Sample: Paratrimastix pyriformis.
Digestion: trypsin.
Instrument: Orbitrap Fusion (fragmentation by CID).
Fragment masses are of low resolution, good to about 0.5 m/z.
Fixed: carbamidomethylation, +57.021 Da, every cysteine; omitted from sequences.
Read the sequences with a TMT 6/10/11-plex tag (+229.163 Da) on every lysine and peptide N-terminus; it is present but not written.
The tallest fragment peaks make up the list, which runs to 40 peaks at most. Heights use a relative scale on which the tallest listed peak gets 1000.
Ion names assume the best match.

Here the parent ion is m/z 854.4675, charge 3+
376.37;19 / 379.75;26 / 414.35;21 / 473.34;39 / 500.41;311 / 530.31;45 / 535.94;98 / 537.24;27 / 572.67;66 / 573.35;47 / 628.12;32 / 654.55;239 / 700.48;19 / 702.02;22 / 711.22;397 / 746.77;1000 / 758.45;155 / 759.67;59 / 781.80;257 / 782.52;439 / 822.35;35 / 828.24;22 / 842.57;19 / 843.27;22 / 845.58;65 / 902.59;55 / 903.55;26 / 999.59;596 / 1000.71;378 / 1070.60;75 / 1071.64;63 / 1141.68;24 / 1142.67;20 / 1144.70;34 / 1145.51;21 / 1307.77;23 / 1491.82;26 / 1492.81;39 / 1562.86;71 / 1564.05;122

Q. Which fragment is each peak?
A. 376.37 = y1 +K, 473.34 = y2 +P, 530.31 = y3 +G, 758.45 = y5 +PM, 379.75 = y5(2+), 845.58 = y6 +S, 999.59 = y8 +PG, 500.41 = y8(2+), 1070.60 = y9 +A, 535.94 = y9(2+), 1141.68 = y10 +A, 628.12 = y11(2+) +L, 1144.70 = b9, 1307.77 = b10 +Y, 654.55 = b10(2+), 711.22 = b11(2+) +L, 1491.82 = b12 +A, 746.77 = b12(2+), 1562.86 = b13 +A, 781.80 = b13(2+), 702.02 = b11-H2O(2+), 1000.71 = y8 13C, 1142.67 = y10 13C, 1145.51 = b9 13C

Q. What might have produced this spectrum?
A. ATLLAQMDAYLAAPGSPMGPK
Estimated confidence: very high
Other candidates: none found

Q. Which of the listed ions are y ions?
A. y1, y2, y3, y5, y6, y8, y9, y10 and y11.

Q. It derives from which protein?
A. 6-deoxyerythronolide-B synthase EryA1 (PAPYR_2110, A0ABQ8UUU9), residues 1350 to 1370.